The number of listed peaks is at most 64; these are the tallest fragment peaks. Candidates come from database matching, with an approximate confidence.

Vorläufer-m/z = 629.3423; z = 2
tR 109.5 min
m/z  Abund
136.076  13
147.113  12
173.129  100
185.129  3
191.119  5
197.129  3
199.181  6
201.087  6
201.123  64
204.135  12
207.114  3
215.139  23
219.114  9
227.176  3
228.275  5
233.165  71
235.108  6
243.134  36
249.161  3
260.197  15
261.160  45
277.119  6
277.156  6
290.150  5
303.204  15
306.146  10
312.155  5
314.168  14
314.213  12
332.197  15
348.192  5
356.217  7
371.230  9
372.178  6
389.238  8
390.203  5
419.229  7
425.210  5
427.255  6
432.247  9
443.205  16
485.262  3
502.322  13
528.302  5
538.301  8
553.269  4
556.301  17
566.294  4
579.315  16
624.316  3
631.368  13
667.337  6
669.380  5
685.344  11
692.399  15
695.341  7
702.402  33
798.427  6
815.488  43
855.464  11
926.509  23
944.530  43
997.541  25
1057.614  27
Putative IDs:
1) LFAAYLFEVGK (prob. 0.90)
Elemental formula: C63H92N12O15
Intensity explained: 34%
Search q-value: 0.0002
Source protein: Peptidase M20 dimerisation domain-containing protein (A0A8R2APB7)
Position in protein: 513-523
Observed mass: 1256.670 Da
Order taken from the database: L1-F2
Annotation:
136.076: imm. Y
147.113: y1
204.135: y2
233.165: a2
261.160: b2
290.150: int FAA
303.204: y3
306.146: int AAY
332.197: b3
348.192: int AYL
390.203: int LFE
419.229: y7-H2O 2+
432.247: y4
538.301: a5
553.269: int YLFE
566.294: b5
579.315: y5
692.399: y6
855.464: y7
926.509: y8
997.541: y9

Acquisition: Sampled organism(s): Bombyx mori. Recorded for this sample: material: whole animal; time: egg, freshly laid (white); stage: egg. Protease for the digest: trypsin. For these measurements the instrument was Orbitrap Exploris 480 and fragmentation was done by HCD.